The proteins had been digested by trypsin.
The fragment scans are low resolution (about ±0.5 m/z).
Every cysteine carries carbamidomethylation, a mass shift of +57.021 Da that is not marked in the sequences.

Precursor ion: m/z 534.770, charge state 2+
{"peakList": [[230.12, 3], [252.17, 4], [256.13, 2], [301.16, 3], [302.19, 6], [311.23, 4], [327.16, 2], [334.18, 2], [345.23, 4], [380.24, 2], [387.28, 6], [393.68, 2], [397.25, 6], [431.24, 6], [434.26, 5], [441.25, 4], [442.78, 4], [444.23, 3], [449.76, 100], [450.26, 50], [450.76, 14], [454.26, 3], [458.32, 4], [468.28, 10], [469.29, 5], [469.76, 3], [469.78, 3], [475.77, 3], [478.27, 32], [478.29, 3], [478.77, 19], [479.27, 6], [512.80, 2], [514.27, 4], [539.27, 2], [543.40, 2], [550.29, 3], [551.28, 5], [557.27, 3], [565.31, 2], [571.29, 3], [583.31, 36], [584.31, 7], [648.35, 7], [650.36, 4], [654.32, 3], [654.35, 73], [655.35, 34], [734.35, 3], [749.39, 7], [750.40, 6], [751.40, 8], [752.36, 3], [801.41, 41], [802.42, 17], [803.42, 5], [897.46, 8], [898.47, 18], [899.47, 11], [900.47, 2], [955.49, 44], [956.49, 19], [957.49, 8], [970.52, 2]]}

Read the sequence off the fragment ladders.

The precursor is at m/z 534.770, its charge is 2+, and its neutral mass is 1067.525 Da.

y series, reading in from the C-terminus, initial value water plus a proton (19.018):
y 468.28: +449.26 = a gap (residues unknown)
y 583.31: +115.03 = D
y 654.35: +71.04 = A
y 801.41: +147.06 = F
y 898.47: +97.06 = P
y 955.49: +57.02 = G
Step from the final y ion to the whole peptide (MH+): 113.04 = L/I

Putting the steps together: LGPFAD[449.26 Da]. This is not a full sequence. Any L could be I.

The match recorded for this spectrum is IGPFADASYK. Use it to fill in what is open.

449.26 Da is ASYK, whose residues add up to 449.227.
Total: 1067.529 Da calculated, 1067.525 Da from the precursor.

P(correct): 0.99
Ion assignments:
- 468.28: y4
- 583.31: y5
- 654.35: y6
- 801.41: y7
- 898.47: y8
- 449.76: y8 2+
- 955.49: y9
- 478.27: y9 2+
- 380.24: y3-NH3
- 565.31: y5-H2O
- 387.28: a4
- 458.32: a5
- 584.31: y5 iso1
- 655.35: y6 iso1
- 802.42: y7 iso1
- 899.47: y8 iso1
- 956.49: y9 iso1